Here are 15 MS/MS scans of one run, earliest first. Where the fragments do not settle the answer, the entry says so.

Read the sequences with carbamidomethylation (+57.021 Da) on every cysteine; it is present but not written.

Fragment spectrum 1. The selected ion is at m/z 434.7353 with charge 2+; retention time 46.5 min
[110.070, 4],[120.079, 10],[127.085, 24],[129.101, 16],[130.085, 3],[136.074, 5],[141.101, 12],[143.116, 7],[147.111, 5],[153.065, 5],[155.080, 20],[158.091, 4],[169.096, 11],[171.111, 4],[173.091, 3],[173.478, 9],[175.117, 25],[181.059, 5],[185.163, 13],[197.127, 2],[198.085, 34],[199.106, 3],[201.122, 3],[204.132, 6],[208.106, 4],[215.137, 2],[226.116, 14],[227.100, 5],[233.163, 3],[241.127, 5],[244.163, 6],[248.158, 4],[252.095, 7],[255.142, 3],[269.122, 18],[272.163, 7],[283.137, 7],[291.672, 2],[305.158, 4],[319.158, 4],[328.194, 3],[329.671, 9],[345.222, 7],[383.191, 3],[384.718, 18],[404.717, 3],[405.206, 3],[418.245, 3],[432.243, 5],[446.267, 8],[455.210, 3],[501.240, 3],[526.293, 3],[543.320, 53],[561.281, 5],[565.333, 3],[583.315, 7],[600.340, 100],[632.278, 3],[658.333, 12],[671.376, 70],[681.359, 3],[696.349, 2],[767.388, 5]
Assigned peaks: 175.117 is y1, 345.222 is y3, 446.267 is y4, 543.320 is y5, 272.163 is y5++, 600.340 is y6, 671.376 is y7, 384.718 is y8++, 198.085 is b2, 269.122 is b3, 158.091 is y1-NH3, 328.194 is y3-NH3, 526.293 is y5-NH3, 583.315 is y6-NH3, 291.672 is y6-H2O++, 241.127 is a3, 127.085 is internal GP-CO, 141.101 is internal PA-CO, 143.116 is internal GL-CO, 155.080 is internal GP, 169.096 is internal PA, 171.111 is internal GL, 199.106 is internal PT, 226.116 is internal PAG
Rank 1: [Carbamyl]-GPAGPTGLR [probable, 85%]; alternatively another sequence or form [outside chance, 15%]
Formula: C36H61N13O12 | Mass error: -0.3 ppm | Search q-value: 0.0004 | Precursor neutral mass: 867.456 Da

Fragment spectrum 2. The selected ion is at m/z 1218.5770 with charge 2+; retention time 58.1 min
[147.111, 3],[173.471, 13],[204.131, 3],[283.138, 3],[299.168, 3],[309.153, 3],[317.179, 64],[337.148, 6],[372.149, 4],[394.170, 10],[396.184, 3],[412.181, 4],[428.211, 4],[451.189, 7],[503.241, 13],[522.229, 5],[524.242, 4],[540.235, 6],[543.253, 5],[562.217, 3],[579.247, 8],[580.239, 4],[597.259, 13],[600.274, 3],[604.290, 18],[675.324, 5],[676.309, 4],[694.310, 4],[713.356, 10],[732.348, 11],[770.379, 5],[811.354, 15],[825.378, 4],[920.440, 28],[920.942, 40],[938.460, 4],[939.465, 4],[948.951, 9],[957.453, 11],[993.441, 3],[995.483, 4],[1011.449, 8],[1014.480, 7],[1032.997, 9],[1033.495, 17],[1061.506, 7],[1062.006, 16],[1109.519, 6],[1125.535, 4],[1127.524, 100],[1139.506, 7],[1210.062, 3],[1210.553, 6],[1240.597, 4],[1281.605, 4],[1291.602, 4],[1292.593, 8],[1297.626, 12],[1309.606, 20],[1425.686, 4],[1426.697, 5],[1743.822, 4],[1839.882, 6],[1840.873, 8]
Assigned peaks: 147.111 is y1, 204.131 is y2, 317.179 is y3, 503.241 is y5, 604.290 is y6, 675.324 is y7, 732.348 is y8, 957.453 is y10, 1014.480 is y11, 1127.524 is y12, 1240.597 is y13, 1297.626 is y14, 1425.686 is y15, 1839.882 is y19, 920.440 is y19++, 948.951 is y20++, 1032.997 is y22++, 1061.506 is y23++, 1125.535 is y24++, 372.149 is b4, 540.235 is b6, 597.259 is b7, 694.310 is b8, 1011.449 is b11, 1139.506 is b12, 1309.606 is b14, 299.168 is y3-H2O, 428.211 is y4-H2O, 1109.519 is y12-H2O, 451.189 is b5-H2O, 522.229 is b6-H2O, 579.247 is b7-H2O, 580.239 is b7-NH3, 993.441 is b11-H2O, 1291.602 is b14-H2O, 1292.593 is b14-NH3, 1281.605 is a14, 1210.062 is p-NH3++, 283.138 is internal QGP, 396.184 is internal P[Oxidation]GPQ, 412.181 is internal EQGP, 524.242 is internal P[Oxidation]GPQGA, 543.253 is internal PP[Oxidation]GFQ, 600.274 is internal PP[Oxidation]GFQG, 920.942 is y19++ isotope, 1033.495 is y22++ isotope, 1062.006 is y23++ isotope, 1210.553 is p-NH3++ isotope, 1426.697 is y15 isotope, 1840.873 is y19 isotope
Rank 1: GEQGPAGPP[Oxidation]GFQGLP[Oxidation]GPQGATGEP[Oxidation]GK [favoured, 70%]; alternatively another sequence or form [outside chance, 30%]
Precursor neutral mass: 2435.139 Da

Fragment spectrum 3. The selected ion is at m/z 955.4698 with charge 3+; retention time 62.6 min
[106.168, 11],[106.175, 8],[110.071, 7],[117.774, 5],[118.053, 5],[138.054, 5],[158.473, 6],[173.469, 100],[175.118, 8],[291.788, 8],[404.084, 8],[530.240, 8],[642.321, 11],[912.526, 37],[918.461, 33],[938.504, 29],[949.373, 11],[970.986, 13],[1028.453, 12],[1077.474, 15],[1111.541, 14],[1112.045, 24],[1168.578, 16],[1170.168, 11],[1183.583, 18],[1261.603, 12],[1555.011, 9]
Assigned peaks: 175.118 is y1, 949.373 is y9, 1077.474 is y10, 1261.603 is y12, 918.461 is y17++, 1111.541 is y21++, 642.321 is b5, 1028.453 is b9, 530.240 is y10-H2O++, 110.071 is imm(H), 1112.045 is y21++ isotope
Rank 1: VEYHIVDGDPHNLLAIKDDEATGEGR picked at isotope +1 [uncertain, 60%]; alternatively another sequence or form [uncertain, 40%]
Precursor neutral mass: 2863.388 Da (M+1 peak)

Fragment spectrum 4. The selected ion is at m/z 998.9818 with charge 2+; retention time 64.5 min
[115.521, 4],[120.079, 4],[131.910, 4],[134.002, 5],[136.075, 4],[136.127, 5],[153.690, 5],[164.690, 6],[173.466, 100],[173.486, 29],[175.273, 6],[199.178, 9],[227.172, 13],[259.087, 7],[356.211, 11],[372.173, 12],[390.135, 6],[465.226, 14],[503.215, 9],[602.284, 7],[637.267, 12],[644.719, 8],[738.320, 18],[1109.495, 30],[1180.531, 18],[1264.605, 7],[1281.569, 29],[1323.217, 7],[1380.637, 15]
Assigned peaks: 465.226 is y5, 637.267 is y7, 738.320 is y8, 1109.495 is y12, 1180.531 is y13, 1281.569 is y14, 1380.637 is y15, 227.172 is b2, 356.211 is b3, 199.178 is a2, 259.087 is internal EE, 372.173 is internal LEE
Rank 1: ILEEMVTAGNTVTGDGSSSK picked at isotope +1 [probable, 90%]
Formula: C81H138N22O34S | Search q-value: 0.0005 | Protein's organism: Labeo rohita | Precursor neutral mass: 1995.949 Da (M+1 peak)

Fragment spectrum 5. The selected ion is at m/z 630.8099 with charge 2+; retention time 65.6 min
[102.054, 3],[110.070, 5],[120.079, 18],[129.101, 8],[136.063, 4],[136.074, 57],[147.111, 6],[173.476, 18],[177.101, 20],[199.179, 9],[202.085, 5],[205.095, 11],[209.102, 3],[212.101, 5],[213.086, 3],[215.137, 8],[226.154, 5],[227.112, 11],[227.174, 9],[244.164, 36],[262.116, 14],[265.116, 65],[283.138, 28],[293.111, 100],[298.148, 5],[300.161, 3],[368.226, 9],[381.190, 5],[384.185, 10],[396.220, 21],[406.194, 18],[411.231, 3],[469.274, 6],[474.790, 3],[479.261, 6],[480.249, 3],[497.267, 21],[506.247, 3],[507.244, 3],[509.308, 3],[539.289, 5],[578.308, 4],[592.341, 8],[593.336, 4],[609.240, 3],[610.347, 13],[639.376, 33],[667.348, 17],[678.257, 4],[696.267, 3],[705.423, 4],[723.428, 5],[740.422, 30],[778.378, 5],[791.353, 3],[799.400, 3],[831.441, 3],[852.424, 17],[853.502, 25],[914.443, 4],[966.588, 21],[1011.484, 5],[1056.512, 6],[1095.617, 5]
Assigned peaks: 227.112 is y2, 298.148 is y3, 411.231 is y4, 539.289 is y6, 667.348 is y8, 852.424 is y10, 1056.512 is y12, 205.095 is b2, 262.116 is b3, 209.102 is y2-H2O, 778.378 is y9-NH3, 177.101 is a2, 110.070 is imm(H), 120.079 is imm(F)
Rank 1: GFGFGQGAGALAHA [secure, 98%]
Formula: C57H81N17O16 | Mass error: +0.4 ppm | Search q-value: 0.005 | Protein's organism: Labeo rohita | Precursor neutral mass: 1259.605 Da

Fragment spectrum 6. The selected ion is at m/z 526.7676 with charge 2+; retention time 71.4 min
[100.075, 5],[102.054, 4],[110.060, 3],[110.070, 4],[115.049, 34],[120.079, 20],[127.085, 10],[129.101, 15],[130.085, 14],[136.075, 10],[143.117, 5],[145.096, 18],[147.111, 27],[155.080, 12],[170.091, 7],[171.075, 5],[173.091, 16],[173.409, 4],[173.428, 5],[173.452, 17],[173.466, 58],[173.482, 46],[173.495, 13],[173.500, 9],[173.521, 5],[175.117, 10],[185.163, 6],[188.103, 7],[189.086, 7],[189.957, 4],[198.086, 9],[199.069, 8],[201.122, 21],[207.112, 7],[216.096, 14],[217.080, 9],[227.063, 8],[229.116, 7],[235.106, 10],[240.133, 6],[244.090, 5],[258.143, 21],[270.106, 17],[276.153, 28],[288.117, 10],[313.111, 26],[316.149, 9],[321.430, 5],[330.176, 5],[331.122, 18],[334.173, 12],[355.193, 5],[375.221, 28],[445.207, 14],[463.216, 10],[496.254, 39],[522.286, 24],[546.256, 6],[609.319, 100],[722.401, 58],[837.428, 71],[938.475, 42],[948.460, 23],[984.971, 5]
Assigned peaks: 147.111 is y1, 276.153 is y2, 375.221 is y3, 522.286 is y4, 609.319 is y5, 722.401 is y6, 837.428 is y7, 938.475 is y8, 115.049 is b1, 216.096 is b2, 331.122 is b3, 129.101 is y1-H2O, 130.085 is y1-NH3, 258.143 is y2-H2O, 198.086 is b2-H2O, 313.111 is b3-H2O, 188.103 is a2, 189.086 is internal TD-CO, 199.069 is internal TD-H2O, 201.122 is internal IS, 207.112 is internal SF-CO, 217.080 is internal TD, 229.116 is internal DI, 235.106 is internal SF, 316.149 is internal DIS, 334.173 is internal SFV, 463.216 is internal DISF, 102.054 is imm(E), 120.079 is imm(F)
Rank 1: [Carbamyl]-ATDISFVEK [probable, 85%]; alternatively another sequence or form [outside chance, 15%]
Formula: C46H73N11O17 | Mass error: +2.0 ppm | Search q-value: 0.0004 | Protein's organism: Labeo rohita | Precursor neutral mass: 1051.521 Da

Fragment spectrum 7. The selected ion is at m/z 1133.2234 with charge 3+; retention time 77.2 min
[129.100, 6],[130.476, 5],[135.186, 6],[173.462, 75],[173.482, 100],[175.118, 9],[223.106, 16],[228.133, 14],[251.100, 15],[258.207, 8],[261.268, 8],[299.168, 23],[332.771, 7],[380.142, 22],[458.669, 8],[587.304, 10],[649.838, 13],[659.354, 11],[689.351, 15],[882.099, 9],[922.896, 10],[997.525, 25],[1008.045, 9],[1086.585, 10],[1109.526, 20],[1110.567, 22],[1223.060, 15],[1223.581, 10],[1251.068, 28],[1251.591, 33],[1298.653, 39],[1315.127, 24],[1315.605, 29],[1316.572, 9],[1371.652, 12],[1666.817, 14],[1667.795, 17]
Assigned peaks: 175.118 is y1, 587.304 is y5, 997.525 is y9, 1109.526 is y21++, 1251.068 is y24++, 1315.127 is y26++, 1371.652 is y27++, 228.133 is b2, 299.168 is b3
Rank 1: VQALNELGAGPEPDAEIGHSGEDIPLEAPSEVR picked at isotope +1 [probable, 85%]; alternatively another sequence or form [outside chance, 15%]
Formula: C145H230N40O54 | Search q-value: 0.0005 | Protein's organism: Labeo rohita | Precursor neutral mass: 3396.648 Da (M+1 peak)

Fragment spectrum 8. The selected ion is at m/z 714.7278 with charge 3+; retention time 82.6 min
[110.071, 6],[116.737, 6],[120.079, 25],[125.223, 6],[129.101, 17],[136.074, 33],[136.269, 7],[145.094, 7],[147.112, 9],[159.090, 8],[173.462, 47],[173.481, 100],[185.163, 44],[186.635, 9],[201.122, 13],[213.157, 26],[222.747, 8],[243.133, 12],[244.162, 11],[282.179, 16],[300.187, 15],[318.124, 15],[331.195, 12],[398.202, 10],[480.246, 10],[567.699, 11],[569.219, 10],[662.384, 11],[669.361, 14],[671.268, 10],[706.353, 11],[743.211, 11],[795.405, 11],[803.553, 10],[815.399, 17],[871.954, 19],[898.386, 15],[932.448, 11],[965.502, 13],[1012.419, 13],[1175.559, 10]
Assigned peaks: 147.112 is y1, 244.162 is y2, 331.195 is y3, 662.384 is y6, 669.361 is y12++, 871.954 is y15++, 213.157 is b2, 300.187 is b3, 129.101 is y1-H2O, 282.179 is b3-H2O, 185.163 is a2, 110.071 is imm(H), 120.079 is imm(F), 136.074 is imm(Y)
Rank 1: VLSVLEYPAHEQIAIFSPK picked at isotope +1 [probable, 90%]
Formula: C101H157N23O28 | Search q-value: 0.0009 | Protein's organism: Labeo rohita | Precursor neutral mass: 2141.162 Da (M+1 peak)

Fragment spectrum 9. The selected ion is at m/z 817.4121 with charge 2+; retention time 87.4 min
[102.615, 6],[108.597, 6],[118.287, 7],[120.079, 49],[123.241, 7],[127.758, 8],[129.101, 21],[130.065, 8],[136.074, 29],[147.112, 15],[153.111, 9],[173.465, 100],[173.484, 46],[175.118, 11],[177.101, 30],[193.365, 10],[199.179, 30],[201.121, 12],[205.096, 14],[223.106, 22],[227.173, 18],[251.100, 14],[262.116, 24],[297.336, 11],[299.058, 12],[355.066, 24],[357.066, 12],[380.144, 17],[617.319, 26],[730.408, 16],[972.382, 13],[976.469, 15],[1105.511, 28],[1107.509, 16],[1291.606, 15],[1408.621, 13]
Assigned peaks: 147.112 is y1, 617.319 is y6, 730.408 is y7, 976.469 is y9, 1105.511 is y10, 1291.606 is y12, 227.173 is b2, 129.101 is y1-H2O, 201.121 is y2-NH3, 199.179 is a2
Rank 1: LLDSVEDMLGNDIAK picked at isotope +1 [secure, 99%]
Formula: C69H117N17O26S | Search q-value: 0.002 | Protein's organism: Labeo rohita | Precursor neutral mass: 1632.810 Da (M+1 peak)

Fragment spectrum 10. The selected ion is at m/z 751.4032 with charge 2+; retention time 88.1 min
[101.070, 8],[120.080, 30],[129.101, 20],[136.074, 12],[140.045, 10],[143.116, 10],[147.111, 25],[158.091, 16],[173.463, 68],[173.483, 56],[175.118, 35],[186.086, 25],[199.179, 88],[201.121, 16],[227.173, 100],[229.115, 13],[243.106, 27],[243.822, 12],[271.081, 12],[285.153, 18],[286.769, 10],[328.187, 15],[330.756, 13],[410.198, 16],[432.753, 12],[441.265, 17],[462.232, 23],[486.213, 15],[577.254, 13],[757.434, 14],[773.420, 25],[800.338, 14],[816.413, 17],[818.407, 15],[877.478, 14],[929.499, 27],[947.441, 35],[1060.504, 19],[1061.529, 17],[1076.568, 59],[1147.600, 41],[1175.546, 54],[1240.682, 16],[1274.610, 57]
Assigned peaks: 147.111 is y1, 462.232 is y3, 577.254 is y4, 818.407 is y6, 947.441 is y7, 1060.504 is y8, 1175.546 is y9, 1274.610 is y10, 227.173 is b2, 441.265 is b4, 129.101 is y1-H2O, 199.179 is a2, 486.213 is internal DIEQ, 101.070 is imm(Q)
Rank 1: ILVDIEQLDWEK picked at isotope +1 [secure, 99%]
Formula: C69H109N15O22 | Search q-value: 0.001 | Protein's organism: Labeo rohita | Precursor neutral mass: 1500.792 Da (M+1 peak)

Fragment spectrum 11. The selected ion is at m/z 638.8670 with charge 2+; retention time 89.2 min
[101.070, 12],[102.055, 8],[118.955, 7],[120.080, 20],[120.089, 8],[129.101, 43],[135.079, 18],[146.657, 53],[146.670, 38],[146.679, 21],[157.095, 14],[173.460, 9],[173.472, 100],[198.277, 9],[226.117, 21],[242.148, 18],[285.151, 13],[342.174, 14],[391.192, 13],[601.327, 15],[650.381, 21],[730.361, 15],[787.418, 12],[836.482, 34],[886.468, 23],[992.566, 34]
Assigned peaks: 650.381 is y6, 836.482 is y8, 992.566 is y10, 157.095 is b1, 285.151 is b2, 342.174 is b3, 129.101 is a1, 242.148 is internal AIG, 101.070 is imm(Q)
Rank 1: [Carbamyl]-IQGVSVYAIGVK [uncertain, 40%]; alternatively another sequence or form [uncertain, 60%]
Precursor neutral mass: 1275.719 Da

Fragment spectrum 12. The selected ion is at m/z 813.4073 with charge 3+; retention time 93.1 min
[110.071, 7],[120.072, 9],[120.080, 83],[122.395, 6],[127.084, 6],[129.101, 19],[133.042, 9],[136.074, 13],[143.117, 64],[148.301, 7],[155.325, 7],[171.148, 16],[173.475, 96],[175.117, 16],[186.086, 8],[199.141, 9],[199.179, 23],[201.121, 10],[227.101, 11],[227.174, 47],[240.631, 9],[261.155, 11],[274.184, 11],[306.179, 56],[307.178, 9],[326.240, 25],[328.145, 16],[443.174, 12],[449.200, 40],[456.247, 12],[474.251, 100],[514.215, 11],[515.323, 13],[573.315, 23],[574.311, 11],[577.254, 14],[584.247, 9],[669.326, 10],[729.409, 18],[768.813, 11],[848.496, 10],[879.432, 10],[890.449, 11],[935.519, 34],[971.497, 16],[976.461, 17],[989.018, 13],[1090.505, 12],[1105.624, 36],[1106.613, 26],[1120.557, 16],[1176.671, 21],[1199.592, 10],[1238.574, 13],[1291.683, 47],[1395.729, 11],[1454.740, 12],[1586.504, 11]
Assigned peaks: 474.251 is y4, 573.315 is y5, 729.409 is y7, 976.461 is y9, 1090.505 is y10, 227.174 is b2, 326.240 is b3, 129.101 is y1-H2O, 456.247 is y4-H2O, 199.179 is a2, 328.145 is internal PET, 443.174 is internal DPET, 120.080 is imm(F), 133.042 is imm(C(cam))
Rank 1: LLVVDPETDAFFNSCGVVPTEK picked at isotope +1 [probable, 90%]
Formula: C109H169N25O36S | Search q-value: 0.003 | Protein's organism: Labeo rohita | Precursor neutral mass: 2437.200 Da (M+1 peak)

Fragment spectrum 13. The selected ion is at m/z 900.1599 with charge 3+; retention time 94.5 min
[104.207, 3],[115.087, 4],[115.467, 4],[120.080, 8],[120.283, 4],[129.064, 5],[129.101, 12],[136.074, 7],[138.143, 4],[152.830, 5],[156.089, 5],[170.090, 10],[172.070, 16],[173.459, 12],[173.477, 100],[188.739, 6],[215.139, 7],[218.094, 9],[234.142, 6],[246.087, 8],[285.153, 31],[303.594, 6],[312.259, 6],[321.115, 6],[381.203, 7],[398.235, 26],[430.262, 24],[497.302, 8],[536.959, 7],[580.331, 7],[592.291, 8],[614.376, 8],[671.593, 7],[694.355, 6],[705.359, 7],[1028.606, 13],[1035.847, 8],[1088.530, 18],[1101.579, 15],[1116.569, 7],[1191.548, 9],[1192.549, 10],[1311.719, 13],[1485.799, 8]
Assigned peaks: 234.142 is y2, 430.262 is y4, 614.376 is y6, 1485.799 is y15, 1101.579 is y22++, 172.070 is b1, 285.153 is b2, 398.235 is b3, 497.302 is b4, 129.101 is y1-H2O, 381.203 is b3-NH3, 580.331 is b5-H2O
Rank 1: [Carbamyl]-QLLVTASNSQKPSDSALTSLLAPVSK [uncertain, 40%]; alternatively another sequence or form [uncertain, 60%]
Precursor neutral mass: 2697.458 Da

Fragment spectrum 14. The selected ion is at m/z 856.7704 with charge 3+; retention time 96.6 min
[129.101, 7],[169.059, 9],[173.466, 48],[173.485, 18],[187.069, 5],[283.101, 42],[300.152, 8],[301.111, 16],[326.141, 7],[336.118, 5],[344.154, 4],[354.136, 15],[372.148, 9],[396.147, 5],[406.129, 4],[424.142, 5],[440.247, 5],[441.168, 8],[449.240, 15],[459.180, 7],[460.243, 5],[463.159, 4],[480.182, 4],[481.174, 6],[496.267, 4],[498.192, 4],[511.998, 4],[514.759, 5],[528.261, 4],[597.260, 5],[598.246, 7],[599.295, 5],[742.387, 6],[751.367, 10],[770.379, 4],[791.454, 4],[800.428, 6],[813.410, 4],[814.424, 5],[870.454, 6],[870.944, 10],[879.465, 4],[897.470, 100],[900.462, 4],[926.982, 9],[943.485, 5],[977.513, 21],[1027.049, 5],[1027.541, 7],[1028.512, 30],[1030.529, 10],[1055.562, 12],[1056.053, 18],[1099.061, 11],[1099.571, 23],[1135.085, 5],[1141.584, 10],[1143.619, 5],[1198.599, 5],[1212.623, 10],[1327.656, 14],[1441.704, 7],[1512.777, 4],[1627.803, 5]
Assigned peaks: 460.243 is y4, 800.428 is y7, 897.470 is y8, 449.240 is y8++, 1028.512 is y9, 514.759 is y9++, 1141.584 is y10, 1212.623 is y11, 1327.656 is y12, 870.454 is y16++, 926.982 is y17++, 977.513 is y18++, 1027.049 is y19++, 1055.562 is y20++, 1099.061 is y21++, 187.069 is b2, 301.111 is b3, 372.148 is b4, 459.180 is b5, 129.101 is y1-H2O, 879.465 is y8-H2O, 169.059 is b2-H2O, 283.101 is b3-H2O, 354.136 is b4-H2O, 441.168 is b5-H2O, 498.192 is b6-H2O, 597.260 is b7-H2O, 598.246 is b7-NH3, 344.154 is a4, 300.152 is internal LDA, 1099.571 is y21++ isotope
Rank 1: EGNASGVTLLDALDAIMPPSRPTDK [secure, 99%]
Formula: C109H182N30O39S | Mass error: -0.3 ppm | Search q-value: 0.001 | Protein's organism: Labeo rohita | Precursor neutral mass: 2567.289 Da

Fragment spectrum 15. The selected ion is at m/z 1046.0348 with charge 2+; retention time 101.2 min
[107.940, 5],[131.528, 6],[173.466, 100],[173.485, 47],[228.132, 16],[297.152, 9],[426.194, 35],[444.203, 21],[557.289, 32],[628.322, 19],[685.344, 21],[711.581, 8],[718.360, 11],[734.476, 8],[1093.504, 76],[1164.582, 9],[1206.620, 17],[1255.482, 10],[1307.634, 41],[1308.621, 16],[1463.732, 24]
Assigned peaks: 718.360 is y6, 1093.504 is y9, 1307.634 is y11, 1463.732 is y13, 228.132 is b2, 444.203 is b4, 557.289 is b5, 628.322 is b6, 685.344 is b7, 297.152 is b3-H2O, 426.194 is b4-H2O
Rank 1: [Carbamyl]-AISELAGVTLPYDTVDEVR [probable, 90%]
Formula: C91H147N23O33 | Mass error: +0.9 ppm | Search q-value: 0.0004 | Protein's organism: Labeo rohita | Precursor neutral mass: 2090.055 Da

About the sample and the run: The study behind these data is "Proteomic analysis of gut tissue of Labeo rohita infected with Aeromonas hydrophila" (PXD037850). Sample origin: Labeo rohita. Digestion was done with trypsin. Note that the data were acquired on Orbitrap Fusion with HCD fragmentation.